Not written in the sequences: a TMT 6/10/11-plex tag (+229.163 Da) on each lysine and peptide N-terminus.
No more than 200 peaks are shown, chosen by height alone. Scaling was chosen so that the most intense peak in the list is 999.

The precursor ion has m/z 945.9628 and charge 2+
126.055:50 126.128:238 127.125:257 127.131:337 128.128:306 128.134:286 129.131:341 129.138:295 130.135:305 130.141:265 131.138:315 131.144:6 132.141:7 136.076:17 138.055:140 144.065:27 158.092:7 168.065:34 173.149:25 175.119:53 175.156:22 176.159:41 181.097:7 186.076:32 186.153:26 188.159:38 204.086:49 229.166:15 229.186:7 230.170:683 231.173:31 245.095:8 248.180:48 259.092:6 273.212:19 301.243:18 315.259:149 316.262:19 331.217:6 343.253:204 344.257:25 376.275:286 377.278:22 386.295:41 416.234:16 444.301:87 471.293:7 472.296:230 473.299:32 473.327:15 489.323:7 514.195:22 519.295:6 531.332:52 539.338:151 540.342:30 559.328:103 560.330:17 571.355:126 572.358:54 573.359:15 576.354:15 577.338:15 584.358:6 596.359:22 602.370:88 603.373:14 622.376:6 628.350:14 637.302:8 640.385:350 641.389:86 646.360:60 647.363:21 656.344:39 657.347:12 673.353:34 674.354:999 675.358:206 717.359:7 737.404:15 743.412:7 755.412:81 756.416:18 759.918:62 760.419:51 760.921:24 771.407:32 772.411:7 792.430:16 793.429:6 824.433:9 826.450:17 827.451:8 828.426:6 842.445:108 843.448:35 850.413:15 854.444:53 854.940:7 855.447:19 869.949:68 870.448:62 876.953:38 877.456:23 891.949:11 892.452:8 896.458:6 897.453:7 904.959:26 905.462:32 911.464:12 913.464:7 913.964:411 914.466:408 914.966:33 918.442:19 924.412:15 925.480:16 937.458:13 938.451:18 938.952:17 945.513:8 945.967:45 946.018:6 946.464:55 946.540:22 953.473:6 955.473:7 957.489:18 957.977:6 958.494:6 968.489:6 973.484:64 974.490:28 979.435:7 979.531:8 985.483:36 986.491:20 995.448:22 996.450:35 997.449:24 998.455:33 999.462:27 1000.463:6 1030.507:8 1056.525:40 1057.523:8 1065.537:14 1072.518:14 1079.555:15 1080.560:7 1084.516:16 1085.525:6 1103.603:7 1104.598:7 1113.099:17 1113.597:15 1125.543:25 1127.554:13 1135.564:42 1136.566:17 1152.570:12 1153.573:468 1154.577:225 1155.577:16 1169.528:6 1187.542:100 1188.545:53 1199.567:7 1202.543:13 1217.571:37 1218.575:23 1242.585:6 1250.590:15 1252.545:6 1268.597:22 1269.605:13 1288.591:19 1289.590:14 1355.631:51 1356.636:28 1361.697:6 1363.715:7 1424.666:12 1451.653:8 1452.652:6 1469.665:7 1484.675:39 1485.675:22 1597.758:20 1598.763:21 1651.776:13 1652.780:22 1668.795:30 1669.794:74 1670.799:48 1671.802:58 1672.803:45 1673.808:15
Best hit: LESDPM[Oxidation]MSDTYK, firm
Mods: oxidation on M6; Cleavages seen: 11 of 11; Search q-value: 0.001; Organism: Drosophila melanogaster
Identified fragments: [(126.128, "reporter ion"), (127.125, "reporter ion"), (127.131, "reporter ion"), (128.128, "reporter ion"), (128.134, "reporter ion"), (129.131, "reporter ion"), (129.138, "reporter ion"), (130.135, "reporter ion"), (130.141, "reporter ion"), (131.138, "reporter ion"), (131.144, "reporter ion"), (132.141, "reporter ion M+1"), (136.076, "imm Y"), (230.170, "intact tag"), (231.173, "intact tag M+1"), (245.095, "internal PM[Oxidation]"), (315.259, "a1"), (316.262, "a1 M+1"), (343.253, "b1"), (344.257, "b1 M+1"), (376.275, "y1"), (377.278, "y1 M+1"), (444.301, "a2"), (472.296, "b2"), (473.299, "b2 M+1"), (531.332, "a3"), (539.338, "y2"), (540.342, "y2 M+1"), (559.328, "b3"), (560.330, "b3 M+1"), (622.376, "y3-H2O"), (640.385, "y3"), (641.389, "y3 M+1"), (646.360, "a4"), (647.363, "a4 M+1"), (656.344, "b4-H2O"), (657.347, "b4-H2O M+1"), (674.354, "b4"), (675.358, "b4 M+1"), (737.404, "y4-H2O"), (743.412, "a5"), (755.412, "y4"), (756.416, "y4 M+1"), (771.407, "b5"), (772.411, "b5 M+1"), (824.433, "y5-H2O"), (842.445, "y5"), (843.448, "y5 M+1"), (854.444, "b6-CH4SO"), (855.447, "b6-CH4SO M+1"), (913.964, "parent-CH4SO²⁺"), (914.466, "parent-CH4SO²⁺ M+1"), (914.966, "parent-CH4SO²⁺ M+2"), (918.442, "b6"), (937.458, "parent-NH3²⁺"), (945.967, "parent²⁺"), (946.464, "parent²⁺ M+1"), (955.473, "y6-H2O"), (973.484, "y6"), (974.490, "y6 M+1"), (985.483, "b7-CH4SO"), (986.491, "b7-CH4SO M+1"), (1056.525, "y7-CH4SO"), (1057.523, "y7-CH4SO M+1"), (1072.518, "b8-CH4SO"), (1153.573, "y8-CH4SO"), (1154.577, "y8-CH4SO M+1"), (1155.577, "y8-CH4SO M+2"), (1187.542, "b9-CH4SO"), (1188.545, "b9-CH4SO M+1"), (1199.567, "y8-H2O"), (1217.571, "y8"), (1218.575, "y8 M+1"), (1268.597, "y9-CH4SO"), (1269.605, "y9-CH4SO M+1"), (1288.591, "b10-CH4SO"), (1289.590, "b10-CH4SO M+1"), (1355.631, "y10-CH4SO"), (1356.636, "y10-CH4SO M+1"), (1451.653, "b11-CH4SO"), (1452.652, "b11-CH4SO M+1"), (1484.675, "y11-CH4SO"), (1485.675, "y11-CH4SO M+1")]

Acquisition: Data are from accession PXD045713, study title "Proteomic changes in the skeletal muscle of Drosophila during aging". The sample derives from Drosophila melanogaster. Conditions of this sample: run type: fraction series; strain: w1118; material: thorax (skeletal muscle), male; mixed conditions: age 1 week and 8 weeks; fraction: 9. Cleavage enzyme: trypsin. Fragmentation: HCD; instrument: Orbitrap Fusion.